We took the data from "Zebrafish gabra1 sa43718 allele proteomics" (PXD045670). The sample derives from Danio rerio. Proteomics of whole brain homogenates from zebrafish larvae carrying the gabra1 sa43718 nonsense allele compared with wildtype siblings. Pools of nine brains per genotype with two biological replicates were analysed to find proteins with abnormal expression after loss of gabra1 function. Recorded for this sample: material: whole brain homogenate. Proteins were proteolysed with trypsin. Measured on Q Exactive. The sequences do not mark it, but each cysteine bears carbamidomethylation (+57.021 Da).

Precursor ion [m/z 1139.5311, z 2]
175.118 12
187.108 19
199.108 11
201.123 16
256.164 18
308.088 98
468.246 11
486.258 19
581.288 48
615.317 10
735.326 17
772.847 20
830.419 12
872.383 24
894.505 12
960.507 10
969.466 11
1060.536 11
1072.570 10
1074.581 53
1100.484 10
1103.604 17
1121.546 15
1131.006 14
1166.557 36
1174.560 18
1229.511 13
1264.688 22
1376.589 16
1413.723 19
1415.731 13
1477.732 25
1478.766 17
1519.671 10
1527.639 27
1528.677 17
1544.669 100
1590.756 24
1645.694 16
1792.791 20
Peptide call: AALETFTPAFNQDHGSSNENK - 0.90
Modified residues: none
Calculated mass: 2277.0298 Da
Bond coverage: 8 of 20
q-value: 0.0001
Species: Danio rerio
Observed mass: 2277.048 Da
Interpreted peaks: b3 (256.164) | b5-H2O (468.246) | b5 (486.258) | b6-H2O (615.317) | y7 (735.326) | y14++ (772.847) | y8 (872.383) | precursor-NH3++ (1131.006) | y11 (1229.511) | y12 (1376.589) | y14-NH3 (1527.639) | y14 (1544.669) | y15 (1645.694) | y16 (1792.791)